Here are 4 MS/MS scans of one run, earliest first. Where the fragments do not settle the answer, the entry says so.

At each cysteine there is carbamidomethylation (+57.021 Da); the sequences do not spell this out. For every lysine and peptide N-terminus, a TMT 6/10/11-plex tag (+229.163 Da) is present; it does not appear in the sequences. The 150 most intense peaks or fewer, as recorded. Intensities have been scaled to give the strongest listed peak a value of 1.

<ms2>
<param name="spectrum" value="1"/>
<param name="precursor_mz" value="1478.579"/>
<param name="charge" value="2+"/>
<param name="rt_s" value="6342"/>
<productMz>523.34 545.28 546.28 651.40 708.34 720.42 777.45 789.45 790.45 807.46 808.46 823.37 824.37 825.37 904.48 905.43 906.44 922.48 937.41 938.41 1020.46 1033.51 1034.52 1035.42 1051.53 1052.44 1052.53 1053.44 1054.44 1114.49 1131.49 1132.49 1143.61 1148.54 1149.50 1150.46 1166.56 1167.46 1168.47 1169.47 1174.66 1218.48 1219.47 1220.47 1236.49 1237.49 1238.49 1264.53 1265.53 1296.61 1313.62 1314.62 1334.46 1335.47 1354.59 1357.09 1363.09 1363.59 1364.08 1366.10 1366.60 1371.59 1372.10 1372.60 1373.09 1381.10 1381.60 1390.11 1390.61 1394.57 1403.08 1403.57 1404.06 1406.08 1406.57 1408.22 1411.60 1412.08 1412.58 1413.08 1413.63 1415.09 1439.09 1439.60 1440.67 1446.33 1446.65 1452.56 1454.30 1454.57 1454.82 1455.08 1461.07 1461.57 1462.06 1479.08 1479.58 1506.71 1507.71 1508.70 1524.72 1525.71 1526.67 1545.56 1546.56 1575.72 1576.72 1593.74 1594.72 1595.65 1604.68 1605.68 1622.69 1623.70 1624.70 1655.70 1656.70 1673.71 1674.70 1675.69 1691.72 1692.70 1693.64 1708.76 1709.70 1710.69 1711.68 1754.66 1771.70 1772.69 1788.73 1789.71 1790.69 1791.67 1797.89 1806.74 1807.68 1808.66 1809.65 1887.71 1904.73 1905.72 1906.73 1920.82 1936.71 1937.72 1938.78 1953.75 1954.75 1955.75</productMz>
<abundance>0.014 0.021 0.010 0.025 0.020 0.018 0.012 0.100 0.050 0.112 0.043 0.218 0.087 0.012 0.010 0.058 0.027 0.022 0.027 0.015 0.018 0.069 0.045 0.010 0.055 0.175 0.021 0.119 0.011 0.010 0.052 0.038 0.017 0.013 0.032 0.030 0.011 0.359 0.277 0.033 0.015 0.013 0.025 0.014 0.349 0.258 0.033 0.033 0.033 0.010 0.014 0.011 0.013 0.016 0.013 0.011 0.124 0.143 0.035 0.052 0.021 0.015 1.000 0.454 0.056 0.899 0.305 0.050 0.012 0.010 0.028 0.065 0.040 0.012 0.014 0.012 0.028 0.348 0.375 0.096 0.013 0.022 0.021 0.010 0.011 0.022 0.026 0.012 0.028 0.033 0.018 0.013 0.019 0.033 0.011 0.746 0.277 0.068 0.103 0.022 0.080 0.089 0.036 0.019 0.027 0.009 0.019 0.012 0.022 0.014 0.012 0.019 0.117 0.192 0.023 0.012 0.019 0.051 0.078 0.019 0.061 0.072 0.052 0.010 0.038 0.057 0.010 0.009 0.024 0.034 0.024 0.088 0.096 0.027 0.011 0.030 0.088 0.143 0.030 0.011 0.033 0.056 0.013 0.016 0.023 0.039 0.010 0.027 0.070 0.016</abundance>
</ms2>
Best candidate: EGEYDNDDS(+79.97)PNFDEDSS(+79.97)QFK
Posterior probability: 80%
Other possibilities: EGEYDNDDS(+79.97)PNFDEDS(+79.97)SQFK (prob. 15%)
Observed mass: 2955.143 Da
Peak annotations under the best match: 1167.46 b8, 1236.49 b9-H3PO4, 1168.47 b8 13C, 1237.49 b9-H3PO4 13C, 823.37 b5, 1623.70 y11 13C, 1052.44 b7, 1053.44 b7 13C, 1622.69 y11, 807.46 y5-H3PO4, 1525.71 y11-H3PO4 13C, 1789.71 y12, 824.37 b5 13C, 1524.72 y11-H3PO4, 1691.72 y12-H3PO4, 905.43 y5, 1905.72 y13 13C, 1051.53 y7-H3PO4, 1131.49 y7-H2O, 808.46 y5-H3PO4 13C, 1937.72 b14 13C, 1132.49 y7-H2O 13C, 1772.69 y12-H2O 13C, 1238.49 b9-H3PO4 13C2, 1264.53 y8, 1265.53 y8 13C, 1169.47 b8 13C2, 1904.73 y13, 1149.50 y7, 1806.74 y13-H3PO4, 1411.60 y9, 937.41 b6, 1953.75 b15-H3PO4, 906.44 y5 13C, 1546.56 b11 13C, 651.40 y3, 1771.70 y12-H2O, 1936.71 b14, 1624.70 y11 13C2, 922.48 y6-H3PO4, 1052.53 y7-H3PO4 13C, 545.28 b3, 708.34 b4, 1545.56 b11, 1605.68 y11-NH3, 1020.46 y6, 720.42 y4-H3PO4, 1335.47 b9 13C, 938.41 b6 13C, 1313.62 y9-H3PO4, 523.34 y2, 1334.46 b9, 1906.73 y13 13C2, 825.37 b5 13C2, 1604.68 y11-H2O, 1887.71 y13-NH3, 1166.56 y8-H3PO4, 1054.44 b7 13C2, 1314.62 y9-H3PO4 13C, 1394.57 y9-NH3, 546.28 b3 13C, 1035.42 b7-NH3

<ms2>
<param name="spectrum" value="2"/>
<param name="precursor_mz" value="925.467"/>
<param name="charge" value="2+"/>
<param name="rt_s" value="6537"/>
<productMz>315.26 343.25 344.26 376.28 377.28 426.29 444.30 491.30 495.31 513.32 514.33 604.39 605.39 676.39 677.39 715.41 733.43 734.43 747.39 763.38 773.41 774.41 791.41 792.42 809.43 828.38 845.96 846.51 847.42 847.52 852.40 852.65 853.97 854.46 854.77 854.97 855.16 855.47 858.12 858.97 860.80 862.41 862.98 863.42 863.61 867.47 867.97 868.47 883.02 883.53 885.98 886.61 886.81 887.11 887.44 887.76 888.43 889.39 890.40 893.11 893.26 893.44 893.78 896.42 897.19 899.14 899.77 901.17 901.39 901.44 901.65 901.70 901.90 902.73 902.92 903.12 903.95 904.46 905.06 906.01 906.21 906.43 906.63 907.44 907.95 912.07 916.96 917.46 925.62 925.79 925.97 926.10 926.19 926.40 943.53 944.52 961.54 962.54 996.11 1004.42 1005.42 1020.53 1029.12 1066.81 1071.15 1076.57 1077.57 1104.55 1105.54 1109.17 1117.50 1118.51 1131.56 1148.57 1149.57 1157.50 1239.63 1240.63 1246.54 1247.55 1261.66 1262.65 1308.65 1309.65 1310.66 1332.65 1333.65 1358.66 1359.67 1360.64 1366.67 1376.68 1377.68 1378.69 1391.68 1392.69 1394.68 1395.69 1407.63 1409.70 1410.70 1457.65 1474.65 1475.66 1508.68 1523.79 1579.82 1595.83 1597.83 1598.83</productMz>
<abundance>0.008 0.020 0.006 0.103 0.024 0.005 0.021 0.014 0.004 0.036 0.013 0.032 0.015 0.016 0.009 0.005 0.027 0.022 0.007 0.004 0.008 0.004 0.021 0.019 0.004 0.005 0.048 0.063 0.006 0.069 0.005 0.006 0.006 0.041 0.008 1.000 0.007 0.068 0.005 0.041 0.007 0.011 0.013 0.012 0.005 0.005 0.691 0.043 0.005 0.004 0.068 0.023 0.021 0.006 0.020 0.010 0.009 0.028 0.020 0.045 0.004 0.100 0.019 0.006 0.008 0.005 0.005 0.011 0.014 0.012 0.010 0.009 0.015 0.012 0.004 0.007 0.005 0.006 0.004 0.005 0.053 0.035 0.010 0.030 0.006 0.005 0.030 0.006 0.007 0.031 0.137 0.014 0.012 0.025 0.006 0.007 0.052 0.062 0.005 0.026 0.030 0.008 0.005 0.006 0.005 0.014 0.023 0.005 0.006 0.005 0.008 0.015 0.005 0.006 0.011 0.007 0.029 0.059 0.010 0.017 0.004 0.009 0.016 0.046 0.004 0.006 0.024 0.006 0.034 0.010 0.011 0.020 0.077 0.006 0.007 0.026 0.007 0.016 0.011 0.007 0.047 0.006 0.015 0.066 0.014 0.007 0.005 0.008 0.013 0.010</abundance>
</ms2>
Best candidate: ITS(+79.97)YDDIELDK
Posterior probability: 98%
Modified residues: phosphorylation on S3
Molecular formula: C73[13C]8H131N14[15N]2O30P
Observed mass: 1848.919 Da
Peak annotations: 376.28 y1, 846.51 y5, 962.54 y6 13C, 961.54 y6, 513.32 b3-H3PO4, 604.39 y3, 1005.42 b6 13C, 1239.63 y8, 889.39 b5, 733.43 y4, 1004.42 b6, 377.28 y1 13C, 734.43 y4 13C, 791.41 b5-H3PO4, 444.30 b2, 343.25 b1, 890.40 b5 13C, 1376.68 b10-H3PO4, 792.42 b5-H3PO4 13C, 1308.65 y9-H3PO4, 676.39 b4-H3PO4, 1474.65 b10, 605.39 y3 13C, 491.30 y2, 1076.57 y7, 514.33 b3-H3PO4 13C, 1246.54 b8, 677.39 b4-H3PO4 13C, 315.26 a1, 1117.50 b7, 1409.70 y10-H3PO4, 944.52 y6-H2O 13C, 943.53 y6-H2O, 1148.57 b8-H3PO4, 344.26 b1 13C, 426.29 b2-H2O

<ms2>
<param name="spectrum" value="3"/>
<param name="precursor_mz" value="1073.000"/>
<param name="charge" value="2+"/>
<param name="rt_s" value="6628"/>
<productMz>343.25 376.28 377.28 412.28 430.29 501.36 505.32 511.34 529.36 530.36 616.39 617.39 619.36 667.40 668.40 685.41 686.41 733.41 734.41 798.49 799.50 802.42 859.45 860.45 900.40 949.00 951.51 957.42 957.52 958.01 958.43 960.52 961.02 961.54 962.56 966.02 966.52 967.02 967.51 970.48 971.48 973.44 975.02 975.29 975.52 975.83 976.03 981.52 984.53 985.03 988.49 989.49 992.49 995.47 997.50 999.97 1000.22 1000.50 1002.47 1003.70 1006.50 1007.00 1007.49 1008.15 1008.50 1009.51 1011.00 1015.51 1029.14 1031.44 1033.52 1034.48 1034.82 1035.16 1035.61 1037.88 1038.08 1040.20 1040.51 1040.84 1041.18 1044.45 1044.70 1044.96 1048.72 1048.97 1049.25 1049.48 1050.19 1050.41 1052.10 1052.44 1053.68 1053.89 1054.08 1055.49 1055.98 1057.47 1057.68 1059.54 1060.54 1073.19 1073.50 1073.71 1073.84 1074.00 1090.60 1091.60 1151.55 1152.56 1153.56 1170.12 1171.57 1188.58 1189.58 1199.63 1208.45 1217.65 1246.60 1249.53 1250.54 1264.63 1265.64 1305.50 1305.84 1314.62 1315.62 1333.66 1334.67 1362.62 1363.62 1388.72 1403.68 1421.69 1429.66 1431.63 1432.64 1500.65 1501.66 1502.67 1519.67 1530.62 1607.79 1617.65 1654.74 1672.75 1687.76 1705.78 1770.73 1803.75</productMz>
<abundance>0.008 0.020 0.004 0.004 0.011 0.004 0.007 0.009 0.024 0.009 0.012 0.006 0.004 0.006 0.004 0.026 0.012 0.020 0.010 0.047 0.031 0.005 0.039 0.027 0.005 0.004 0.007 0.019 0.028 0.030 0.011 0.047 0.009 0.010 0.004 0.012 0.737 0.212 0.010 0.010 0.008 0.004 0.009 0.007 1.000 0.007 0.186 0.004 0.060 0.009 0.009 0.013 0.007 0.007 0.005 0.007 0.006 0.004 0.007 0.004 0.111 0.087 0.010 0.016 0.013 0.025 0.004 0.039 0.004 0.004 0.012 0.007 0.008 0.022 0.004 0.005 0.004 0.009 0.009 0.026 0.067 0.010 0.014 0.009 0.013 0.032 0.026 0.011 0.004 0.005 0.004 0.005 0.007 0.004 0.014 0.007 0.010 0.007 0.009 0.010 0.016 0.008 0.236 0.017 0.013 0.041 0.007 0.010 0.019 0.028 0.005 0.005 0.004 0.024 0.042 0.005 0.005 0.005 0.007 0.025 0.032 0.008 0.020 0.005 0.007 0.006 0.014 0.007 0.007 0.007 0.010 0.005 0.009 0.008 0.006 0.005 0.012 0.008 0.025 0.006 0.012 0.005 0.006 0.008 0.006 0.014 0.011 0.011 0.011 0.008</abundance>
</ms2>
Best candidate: LSVSS(+79.97)IYEGS(+79.97)NNEK
Posterior probability: 85%
Modified residues: phosphorylation on S5 and phosphorylation on S10
Molecular formula: C80[13C]8H145N19[15N]2O36P2
Observed mass: 2143.985 Da
Peak annotations: 798.49 b6-H3PO4, 859.45 y6-H3PO4, 1250.54 y8 13C, 799.50 b6-H3PO4 13C, 860.45 y6-H3PO4 13C, 685.41 b5-H3PO4, 1249.53 y8, 529.36 b3, 1188.58 b8, 733.41 y4, 376.28 y1, 1151.55 y8-H3PO4, 957.42 y6, 616.39 b4, 686.41 b5-H3PO4 13C, 430.29 b2, 958.43 y6 13C, 1059.54 b7, 734.41 y4 13C, 1363.62 y9 13C, 1091.60 b8-H3PO4 13C, 530.36 b3 13C, 511.34 b3-H2O, 988.49 y7-H3PO4, 343.25 b1, 1264.63 y9-H3PO4, 1090.60 b8-H3PO4, 1362.62 y9, 505.32 y2, 617.39 b4 13C, 1314.62 b10-H3PO4, 1431.63 y10-H3PO4, 900.40 y5, 802.42 y5-H3PO4, 619.36 y3, 501.36 a3, 377.28 y1 13C, 412.28 b2-H2O

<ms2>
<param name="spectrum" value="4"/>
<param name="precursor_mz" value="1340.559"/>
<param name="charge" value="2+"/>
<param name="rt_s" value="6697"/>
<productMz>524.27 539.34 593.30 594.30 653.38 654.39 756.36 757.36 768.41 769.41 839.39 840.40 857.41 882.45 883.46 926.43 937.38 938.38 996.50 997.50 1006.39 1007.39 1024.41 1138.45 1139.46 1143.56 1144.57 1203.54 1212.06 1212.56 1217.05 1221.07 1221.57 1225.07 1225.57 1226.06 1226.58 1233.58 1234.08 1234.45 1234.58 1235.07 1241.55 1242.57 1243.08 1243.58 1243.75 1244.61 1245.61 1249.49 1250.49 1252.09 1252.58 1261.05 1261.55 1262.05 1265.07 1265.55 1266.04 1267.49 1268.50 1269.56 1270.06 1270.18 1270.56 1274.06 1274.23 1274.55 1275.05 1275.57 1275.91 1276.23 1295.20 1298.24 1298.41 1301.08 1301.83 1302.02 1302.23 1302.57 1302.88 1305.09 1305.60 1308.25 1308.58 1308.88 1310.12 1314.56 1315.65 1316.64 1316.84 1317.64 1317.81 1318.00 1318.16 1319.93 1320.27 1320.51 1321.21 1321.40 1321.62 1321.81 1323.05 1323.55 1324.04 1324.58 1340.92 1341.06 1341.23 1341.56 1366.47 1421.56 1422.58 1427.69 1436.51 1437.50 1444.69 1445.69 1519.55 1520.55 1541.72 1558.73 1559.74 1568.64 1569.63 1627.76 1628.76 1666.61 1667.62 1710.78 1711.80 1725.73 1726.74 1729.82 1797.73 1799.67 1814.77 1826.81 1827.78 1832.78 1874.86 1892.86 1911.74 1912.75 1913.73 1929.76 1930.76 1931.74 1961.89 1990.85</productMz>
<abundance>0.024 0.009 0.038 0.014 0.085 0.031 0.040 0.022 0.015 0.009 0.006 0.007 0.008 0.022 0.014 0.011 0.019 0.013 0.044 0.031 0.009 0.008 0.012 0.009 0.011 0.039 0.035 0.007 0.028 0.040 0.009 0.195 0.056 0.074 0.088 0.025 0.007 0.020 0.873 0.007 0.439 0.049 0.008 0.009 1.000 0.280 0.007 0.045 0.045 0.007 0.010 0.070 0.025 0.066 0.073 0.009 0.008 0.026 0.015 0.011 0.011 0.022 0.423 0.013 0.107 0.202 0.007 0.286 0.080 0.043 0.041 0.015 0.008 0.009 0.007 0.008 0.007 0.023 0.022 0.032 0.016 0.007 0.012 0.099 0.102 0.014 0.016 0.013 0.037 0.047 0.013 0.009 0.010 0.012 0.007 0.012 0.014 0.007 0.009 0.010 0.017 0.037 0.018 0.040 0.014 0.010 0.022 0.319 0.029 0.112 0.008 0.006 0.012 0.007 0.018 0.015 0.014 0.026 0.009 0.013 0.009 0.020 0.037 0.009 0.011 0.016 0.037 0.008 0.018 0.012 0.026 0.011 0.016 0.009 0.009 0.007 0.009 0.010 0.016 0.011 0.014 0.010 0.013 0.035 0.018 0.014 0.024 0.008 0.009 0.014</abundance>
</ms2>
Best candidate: MYS(+79.97)YTS(+79.97)NEATFNNDNYK
Posterior probability: 80%
Other possibilities: MYS(+79.97)YT(+79.97)SNEATFNNDNYK (prob. 5%)
Observed mass: 2679.103 Da
Peak annotations under the best match: 653.38 y3, 1316.64 y9 13C, 1244.61 y8, 1245.61 y8 13C, 996.50 y6, 756.36 b4-H3PO4, 1143.56 y7, 593.30 b3-H3PO4, 1315.65 y9, 1559.74 y11 13C, 1144.57 y7 13C, 997.50 y6 13C, 654.39 y3 13C, 524.27 b2, 1930.76 b14-H3PO4 13C, 757.36 b4-H3PO4 13C, 882.45 y5, 1558.73 y11, 937.38 b5-H2O, 1436.51 b9, 1627.76 y12-H3PO4, 1726.74 y12 13C, 768.41 y4, 1437.50 b9 13C, 1444.69 y10, 883.46 y5 13C, 1929.76 b14-H3PO4, 594.30 b3-H3PO4 13C, 938.38 b5-H2O 13C, 1520.55 b10-H2O 13C, 1024.41 b6-H3PO4, 1268.50 b8-H3PO4 13C, 1267.49 b8-H3PO4, 1725.73 y12, 1139.46 b7-H3PO4 13C, 539.34 y2, 1138.45 b7-H3PO4, 769.41 y4 13C, 1519.55 b10-H2O, 1317.64 y9 13C2, 1541.72 y11-NH3, 857.41 b5-H3PO4, 1666.61 b11-H2O

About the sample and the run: In terms of species, the sample is from Plasmodium falciparum 3D7. Protein cleavage by trypsin. Instrument: Orbitrap Eclipse (fragmentation by CID).